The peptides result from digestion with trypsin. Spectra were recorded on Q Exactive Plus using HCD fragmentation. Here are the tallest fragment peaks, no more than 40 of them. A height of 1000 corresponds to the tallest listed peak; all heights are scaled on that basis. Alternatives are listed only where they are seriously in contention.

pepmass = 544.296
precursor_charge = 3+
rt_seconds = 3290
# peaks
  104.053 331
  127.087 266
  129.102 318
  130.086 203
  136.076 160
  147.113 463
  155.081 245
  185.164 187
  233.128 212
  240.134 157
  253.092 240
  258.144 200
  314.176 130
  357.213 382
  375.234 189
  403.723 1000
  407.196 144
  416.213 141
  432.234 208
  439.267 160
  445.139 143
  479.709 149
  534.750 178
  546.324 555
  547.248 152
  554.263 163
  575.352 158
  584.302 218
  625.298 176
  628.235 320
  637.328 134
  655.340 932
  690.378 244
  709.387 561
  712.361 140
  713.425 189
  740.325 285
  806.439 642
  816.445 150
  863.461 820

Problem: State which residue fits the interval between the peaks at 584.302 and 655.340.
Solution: That is a gap of 71.038, so it matches alanine (A) (residue mass 71.037).

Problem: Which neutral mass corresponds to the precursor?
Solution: (m/z − 1.00728) × 3 = 1629.866 Da.

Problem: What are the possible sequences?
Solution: TDKAPAALGPYSQAIK, very high

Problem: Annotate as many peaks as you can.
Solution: y7(2+) at 403.723, b7 at 655.340, y8 at 863.461, y7 at 806.439, y6 at 709.387, y5 at 546.324, y1 at 147.113, y1-18 at 129.102, int GP-28 at 127.087, int GP at 155.081, b6 at 584.302, y8(2+) at 432.234, y1-17 at 130.086, immonium Y at 136.076, int APA at 240.134, int PYSQA at 547.248, b4 at 416.213, b7-18 at 637.328
Another precursor seems to contribute: DHPYDPSQDSILSR/3 at m/z 543.92, with b2 at 253.092, y3 at 375.234, y5 at 575.352, b5 at 628.235, y6 at 690.378